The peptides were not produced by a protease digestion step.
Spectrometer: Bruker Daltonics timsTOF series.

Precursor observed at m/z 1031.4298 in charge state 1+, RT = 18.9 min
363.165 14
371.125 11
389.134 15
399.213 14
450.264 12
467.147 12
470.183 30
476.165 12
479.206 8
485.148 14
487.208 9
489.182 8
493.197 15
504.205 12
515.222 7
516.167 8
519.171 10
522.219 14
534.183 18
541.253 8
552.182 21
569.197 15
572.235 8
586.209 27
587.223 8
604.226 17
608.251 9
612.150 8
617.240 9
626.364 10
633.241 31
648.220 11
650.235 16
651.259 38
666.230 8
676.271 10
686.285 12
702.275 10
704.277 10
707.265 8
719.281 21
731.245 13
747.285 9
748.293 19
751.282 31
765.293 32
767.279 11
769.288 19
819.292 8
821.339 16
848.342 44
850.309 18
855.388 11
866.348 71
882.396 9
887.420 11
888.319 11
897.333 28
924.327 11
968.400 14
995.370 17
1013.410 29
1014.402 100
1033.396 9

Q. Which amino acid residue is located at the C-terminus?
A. Phenylalanine, symbol F.

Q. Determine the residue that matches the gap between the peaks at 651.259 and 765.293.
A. Gap of 114.034 observed, consistent with residue mass 114.043 for asparagine (N).

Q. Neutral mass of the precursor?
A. Mass (neutral) 1030.423 Da, computed as (m/z − 1.00728) × 1.

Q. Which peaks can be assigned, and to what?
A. 1014.402 precursor-NH3, 866.348 b8, 848.342 b8-H2O, 651.259 b6, 765.293 b7, 633.241 b6-H2O, 751.282 y7-H2O, 1013.410 precursor-H2O, 748.293 b7-NH3, 769.288 y7, 493.197 b4, 389.134 int DDGT, 522.219 y5-NH3, 363.165 y3-H2O, 747.285 b7-H2O

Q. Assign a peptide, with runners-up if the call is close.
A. VYDDGTNTF
Estimated probability: 99%

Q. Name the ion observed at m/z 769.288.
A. You are looking at y7 at m/z 769.288, which corresponds to the last 7 residues (DDGTNTF), charge 1+.

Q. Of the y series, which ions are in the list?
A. y7.